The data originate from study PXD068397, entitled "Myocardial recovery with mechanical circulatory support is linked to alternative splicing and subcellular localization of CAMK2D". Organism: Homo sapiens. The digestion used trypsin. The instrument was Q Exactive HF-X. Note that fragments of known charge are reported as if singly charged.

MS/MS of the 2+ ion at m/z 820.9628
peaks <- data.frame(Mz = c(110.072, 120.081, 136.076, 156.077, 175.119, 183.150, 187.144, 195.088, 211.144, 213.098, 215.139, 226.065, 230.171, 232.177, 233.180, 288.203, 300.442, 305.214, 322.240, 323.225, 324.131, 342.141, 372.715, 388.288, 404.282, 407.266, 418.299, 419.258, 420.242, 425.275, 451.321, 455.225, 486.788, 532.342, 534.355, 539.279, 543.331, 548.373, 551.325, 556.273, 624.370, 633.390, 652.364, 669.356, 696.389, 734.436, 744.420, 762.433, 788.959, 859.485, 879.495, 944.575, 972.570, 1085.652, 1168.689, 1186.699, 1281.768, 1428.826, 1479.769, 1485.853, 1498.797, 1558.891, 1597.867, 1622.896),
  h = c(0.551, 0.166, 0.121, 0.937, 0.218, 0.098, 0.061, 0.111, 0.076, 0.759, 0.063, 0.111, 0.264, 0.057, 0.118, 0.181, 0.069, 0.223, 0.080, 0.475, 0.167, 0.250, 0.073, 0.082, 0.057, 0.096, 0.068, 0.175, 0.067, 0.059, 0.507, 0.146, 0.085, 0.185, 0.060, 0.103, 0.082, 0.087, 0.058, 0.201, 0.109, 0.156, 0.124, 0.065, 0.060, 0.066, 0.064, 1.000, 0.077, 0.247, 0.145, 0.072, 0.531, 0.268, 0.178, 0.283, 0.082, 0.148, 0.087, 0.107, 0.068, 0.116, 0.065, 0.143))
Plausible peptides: {"(+304.21)-NITEPIITLEGH": 0.99}
Modified residues: a TMTpro tag on the N-terminus | Elemental formula: C67[13C]7H122N16[15N]2O23 | Precursor mass error: +0.3 ppm | Explained intensity: 64% | Cleavages seen: 11 of 11 | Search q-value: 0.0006 | Source protein: Coronin-6 (CORO6, Q6QEF8) | Residues: 119-130 | Precursor neutral mass: 1639.911 Da | Residues the ladder does not order: none
Fragment annotation: {"156.077": "y1", "213.098": "y2", "342.141": "y3", "455.225": "y4", "556.273": "y5", "669.356": "y6", "879.495": "y8", "419.258": "b1", "532.342": "b2", "633.390": "b3", "762.433": "b4", "859.485": "b5", "972.570": "b6", "1085.652": "b7", "1186.699": "b8", "1428.826": "b10", "1485.853": "b11", "195.088": "y2-H2O", "324.131": "y3-H2O", "744.420": "b4-H2O", "1168.689": "b8-H2O", "1281.768": "b9-H2O", "734.436": "a4", "944.575": "a6", "183.150": "int PI-CO", "187.144": "int IT-CO", "211.144": "int PI", "215.139": "int IT", "425.275": "int PIIT", "110.072": "immonium H", "305.214": "whole tag"}